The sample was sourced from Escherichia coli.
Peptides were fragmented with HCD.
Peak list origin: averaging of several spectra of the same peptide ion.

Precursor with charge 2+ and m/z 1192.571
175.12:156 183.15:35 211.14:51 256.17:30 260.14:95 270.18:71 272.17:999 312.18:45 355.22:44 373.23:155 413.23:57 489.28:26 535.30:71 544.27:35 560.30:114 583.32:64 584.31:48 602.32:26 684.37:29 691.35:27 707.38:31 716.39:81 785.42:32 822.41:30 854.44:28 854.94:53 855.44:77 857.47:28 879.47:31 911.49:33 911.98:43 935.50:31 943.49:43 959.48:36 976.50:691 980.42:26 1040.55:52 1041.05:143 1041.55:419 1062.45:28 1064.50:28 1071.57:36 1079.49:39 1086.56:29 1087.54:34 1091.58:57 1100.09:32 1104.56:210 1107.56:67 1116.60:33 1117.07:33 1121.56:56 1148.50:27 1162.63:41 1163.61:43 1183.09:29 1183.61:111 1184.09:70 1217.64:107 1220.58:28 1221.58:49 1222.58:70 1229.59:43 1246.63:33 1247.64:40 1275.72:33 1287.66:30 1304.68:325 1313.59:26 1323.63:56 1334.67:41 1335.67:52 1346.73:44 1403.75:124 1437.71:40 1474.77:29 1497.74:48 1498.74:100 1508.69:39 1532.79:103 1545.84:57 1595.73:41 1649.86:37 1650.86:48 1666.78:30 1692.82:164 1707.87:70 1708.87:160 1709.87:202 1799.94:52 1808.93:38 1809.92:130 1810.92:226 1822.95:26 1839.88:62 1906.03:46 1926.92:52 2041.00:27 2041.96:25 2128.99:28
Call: AAISN[Deamidated]SFC[Carbamidomethyl]EVSLQPYGVFTHR (99%)
Modifications: deamidation on N5 and carbamidomethylation on C8
Molecular formula: C106H158N28O33S
Monoisotopic mass: 2383.1267 Da
Explained intensity: 31%
Source protein: N-acetyl-gamma-glutamyl-phosphate reductase (argC, P11446)
Protein positions: 193-213
Protein's organism: Escherichia coli
What each peak is:
175.12: y1
256.17: b3
312.18: y2
413.23: y3
560.30: y4
716.39: y6
959.48: y8-NH3
976.50: y8
1062.45: b10-H2O
1086.56: y9-H2O
1087.54: y9-NH3
1104.56: y9
1217.64: y10
1287.66: y11-NH3
1304.68: y11
1403.75: y12
1532.79: y13
1692.82: y14
1839.88: y15
1926.92: y16
2041.96: y17
2128.99: y18